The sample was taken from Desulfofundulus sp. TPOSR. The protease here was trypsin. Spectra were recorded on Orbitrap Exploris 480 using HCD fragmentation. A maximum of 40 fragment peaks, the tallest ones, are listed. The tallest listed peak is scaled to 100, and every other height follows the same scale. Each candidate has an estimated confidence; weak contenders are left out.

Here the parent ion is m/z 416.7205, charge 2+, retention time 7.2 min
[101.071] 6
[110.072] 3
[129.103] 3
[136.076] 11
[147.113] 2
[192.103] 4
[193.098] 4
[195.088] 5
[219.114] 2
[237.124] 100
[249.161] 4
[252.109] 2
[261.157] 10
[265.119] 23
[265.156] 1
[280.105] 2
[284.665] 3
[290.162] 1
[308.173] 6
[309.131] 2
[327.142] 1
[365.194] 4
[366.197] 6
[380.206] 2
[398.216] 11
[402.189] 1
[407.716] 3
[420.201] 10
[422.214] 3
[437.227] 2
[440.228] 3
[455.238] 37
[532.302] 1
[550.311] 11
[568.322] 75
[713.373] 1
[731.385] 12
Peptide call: TYIGHGGK (99%)
Elemental formula: C37H57N11O11; Calculated mass: 831.4239 Da; Mass error: +3.1 ppm; Backbone bonds with an ion: 6 of 7; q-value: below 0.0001; Order not shown by the fragments: none
Fragment assignments: 110.072 [immonium H], 129.103 [y1-H2O], 136.076 [immonium Y], 147.113 [y1], 195.088 [internal-GH], 237.124 [a2], 252.109 [internal-GHG], 261.157 [y3], 265.119 [b2], 284.665 [y6(2+)], 308.173 [internal-IGH], 309.131 [internal-GHGG], 365.194 [internal-IGHG], 366.197 [y7(2+)], 380.206 [y4-H2O], 398.216 [y4], 407.716 [prec-H2O(2+)], 455.238 [y5], 568.322 [y6], 731.385 [y7]